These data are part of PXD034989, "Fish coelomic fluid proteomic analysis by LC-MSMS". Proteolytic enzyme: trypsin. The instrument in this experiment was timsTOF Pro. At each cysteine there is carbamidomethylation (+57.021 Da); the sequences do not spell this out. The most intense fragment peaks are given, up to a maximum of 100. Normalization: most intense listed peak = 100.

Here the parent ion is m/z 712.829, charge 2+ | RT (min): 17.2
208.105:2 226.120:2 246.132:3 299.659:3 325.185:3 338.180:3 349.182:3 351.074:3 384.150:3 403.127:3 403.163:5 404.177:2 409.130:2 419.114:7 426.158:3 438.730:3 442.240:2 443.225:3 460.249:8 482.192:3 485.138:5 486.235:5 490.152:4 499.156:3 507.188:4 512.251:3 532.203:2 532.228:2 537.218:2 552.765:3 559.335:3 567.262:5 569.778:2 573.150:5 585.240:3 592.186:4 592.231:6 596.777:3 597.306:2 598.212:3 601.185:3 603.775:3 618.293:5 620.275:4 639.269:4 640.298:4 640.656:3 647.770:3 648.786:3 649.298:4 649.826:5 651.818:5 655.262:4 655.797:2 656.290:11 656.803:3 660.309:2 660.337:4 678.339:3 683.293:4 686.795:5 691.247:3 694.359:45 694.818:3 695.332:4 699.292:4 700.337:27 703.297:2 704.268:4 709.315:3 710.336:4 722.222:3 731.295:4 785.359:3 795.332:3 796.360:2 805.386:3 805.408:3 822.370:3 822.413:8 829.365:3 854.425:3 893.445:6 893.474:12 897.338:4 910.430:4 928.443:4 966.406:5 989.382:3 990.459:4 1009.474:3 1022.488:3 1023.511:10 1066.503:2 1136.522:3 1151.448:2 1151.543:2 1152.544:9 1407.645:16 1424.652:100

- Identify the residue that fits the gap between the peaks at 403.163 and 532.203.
  Gap: 129.040 | Match: glutamate (E) | Residue mass: 129.043

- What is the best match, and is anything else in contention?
  LCEEAQPHGIDR
Confidence: very strong, 99%

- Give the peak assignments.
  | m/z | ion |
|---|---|
| 1424.652 | parent |
| 694.359 | y6 |
| 656.290 | y11++ |
| 460.249 | y4 |
| 822.413 | y7 |
| 893.445 | y8 |
| 403.163 | b3 |
| 567.262 | y10-H2O++ |
| 731.295 | b6 |
| 585.240 | b5-H2O |
| 647.770 | y11-NH3++ |
| 805.386 | y7-NH3 |
| 1022.488 | y9 |
| 443.225 | y4-NH3 |
| 1151.543 | y10 |
| 597.306 | y5 |
| 442.240 | y4-H2O |
| 532.203 | b4 |

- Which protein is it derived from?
  Vitamin D-binding protein (LOC113091267, A0A6P6NUH6, Carassius auratus), residues 333 to 344; number of other genes with the same peptide: 9.

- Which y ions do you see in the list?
  y4, y5, y6, y7, y8, y9, y10 and y11.

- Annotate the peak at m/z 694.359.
  m/z 694.359 corresponds to y6, i.e. the last 6 residues (PHGIDR), charge 1+.

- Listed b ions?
  b3, b4 and b6.